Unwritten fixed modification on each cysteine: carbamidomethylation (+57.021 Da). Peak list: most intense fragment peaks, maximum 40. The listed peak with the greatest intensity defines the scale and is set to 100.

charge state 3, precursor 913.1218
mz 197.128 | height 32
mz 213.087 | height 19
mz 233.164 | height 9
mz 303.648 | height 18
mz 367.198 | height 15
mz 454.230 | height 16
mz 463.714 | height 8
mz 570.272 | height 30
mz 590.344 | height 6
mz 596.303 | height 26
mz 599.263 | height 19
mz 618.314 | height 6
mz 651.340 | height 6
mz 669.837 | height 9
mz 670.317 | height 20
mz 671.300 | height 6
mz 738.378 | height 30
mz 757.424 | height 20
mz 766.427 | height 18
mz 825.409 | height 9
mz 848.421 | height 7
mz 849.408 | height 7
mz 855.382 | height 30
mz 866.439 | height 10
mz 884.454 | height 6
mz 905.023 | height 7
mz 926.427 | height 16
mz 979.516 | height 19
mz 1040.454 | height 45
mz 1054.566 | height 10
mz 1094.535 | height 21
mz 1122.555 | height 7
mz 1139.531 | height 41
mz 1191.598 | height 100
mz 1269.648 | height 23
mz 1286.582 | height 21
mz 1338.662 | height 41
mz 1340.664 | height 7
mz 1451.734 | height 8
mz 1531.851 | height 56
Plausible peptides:
#1 APESDVAGQANVFIFPDLQSGNIGYK - 0.98
Modified residues: none; Chemical formula: C123H185N31O40; Calculated monoisotopic mass: 2736.3395 Da; Precursor error: +1.5 ppm; Share of listed intensity explained: 65%; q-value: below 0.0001; Neutral mass: 2736.344 Da; Order not shown by the fragments: A1-V6, G8-Q9, G21-I23, G24-K26
What each peak is: y3 (367.198), y6 (651.340), y7 (738.378), y8 (866.439), y9 (979.516), y10 (1094.535), y11 (1191.598), y11(2+) (596.303), y12 (1338.662), y12(2+) (669.837), y13 (1451.734), b6 (599.263), b7 (670.317), b9 (855.382), b10 (926.427), b11 (1040.454), b12 (1139.531), b13 (1286.582), y8-18 (848.421), y8-17 (849.408), internal-PD (213.087), internal-PDLQ (454.230)

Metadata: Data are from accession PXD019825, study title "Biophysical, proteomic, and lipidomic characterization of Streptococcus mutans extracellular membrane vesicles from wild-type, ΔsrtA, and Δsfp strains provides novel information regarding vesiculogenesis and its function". Source species: Streptococcus mutans serotype C. Conditions of this sample: material: cytoplasmic membrane; medium: Terleckyj defined medium; genotype: srtA deletion. Peptides were generated by digestion with trypsin. The peptides were measured on Q Exactive HF.